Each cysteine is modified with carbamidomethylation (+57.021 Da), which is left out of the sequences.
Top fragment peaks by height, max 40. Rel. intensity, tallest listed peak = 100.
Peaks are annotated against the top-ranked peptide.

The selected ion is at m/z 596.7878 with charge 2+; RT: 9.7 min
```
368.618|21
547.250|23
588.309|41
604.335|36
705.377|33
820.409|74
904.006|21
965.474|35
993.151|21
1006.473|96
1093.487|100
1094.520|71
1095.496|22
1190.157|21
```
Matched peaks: 547.250: y11²⁺ | 604.335: y6 | 705.377: y7 | 820.409: y8 | 1006.473: y10 | 1093.487: y11
Candidate peptides:
1) VSGEDTASEAVK, probability 90%
Modified residues: none; Formula: C48H81N13O22; Theoretical neutral mass: 1191.5619 Da; Bond coverage: 5 of 11; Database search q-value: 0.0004; Neutral mass: 1191.561 Da; Order not shown by the fragments: G3-E4, A7-K12

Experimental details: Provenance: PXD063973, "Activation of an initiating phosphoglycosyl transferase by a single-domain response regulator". The sample material stems from Myxococcus xanthus DK 1622. Experimental condition: strain: DK1622 background; material: cells. Enzymatic digestion was performed using trypsin. Instrument: Orbitrap Exploris 480, HCD.